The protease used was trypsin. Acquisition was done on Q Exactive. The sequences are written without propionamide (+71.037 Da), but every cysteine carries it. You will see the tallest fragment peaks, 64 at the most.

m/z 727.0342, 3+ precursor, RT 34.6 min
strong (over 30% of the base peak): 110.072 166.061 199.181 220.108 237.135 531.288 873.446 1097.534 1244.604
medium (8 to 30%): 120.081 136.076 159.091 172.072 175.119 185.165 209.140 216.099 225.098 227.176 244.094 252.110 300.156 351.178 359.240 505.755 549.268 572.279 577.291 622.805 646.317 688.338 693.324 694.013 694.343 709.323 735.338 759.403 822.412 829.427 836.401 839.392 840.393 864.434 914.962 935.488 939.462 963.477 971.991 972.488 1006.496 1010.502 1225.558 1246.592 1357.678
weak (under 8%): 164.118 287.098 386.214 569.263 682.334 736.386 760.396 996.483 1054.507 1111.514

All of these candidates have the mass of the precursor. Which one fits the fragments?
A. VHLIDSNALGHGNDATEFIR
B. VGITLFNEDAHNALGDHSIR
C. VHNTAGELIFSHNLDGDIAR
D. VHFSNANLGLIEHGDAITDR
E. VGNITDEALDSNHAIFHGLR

C fits best. Matches among the b and y ions: 4 for A, 1 for B, 21 for C, 3 for D and 1 for E.

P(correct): 99%
Peak identities: Imm-H at 110.072; Imm-F at 120.081; y1 at 175.119; int(LI-CO) at 199.181; a2 at 209.140; int(NT) at 216.099; int(SH) at 225.098; int(LI) at 227.176; b2 at 237.135; int(HN) at 252.110; int(GEL) at 300.156; b3 at 351.178; y3 at 359.240; y9^2+ at 505.755; y5 at 531.288; y10^2+ at 549.268; y11^2+ at 622.805; y6 at 646.317; y19^3+ at 694.013; y19^3+ 13C at 694.343; b7 at 709.323; y7 at 759.403; b8 at 822.412; y16^2+ at 864.434; y8 at 873.446; y17^2+ at 914.962; b9 at 935.488; y18-NH3^2+ at 963.477; y18^2+ at 971.991; y18^2+ 13C at 972.488; y9 at 1010.502; y10 at 1097.534; y11 at 1244.604; y12 at 1357.678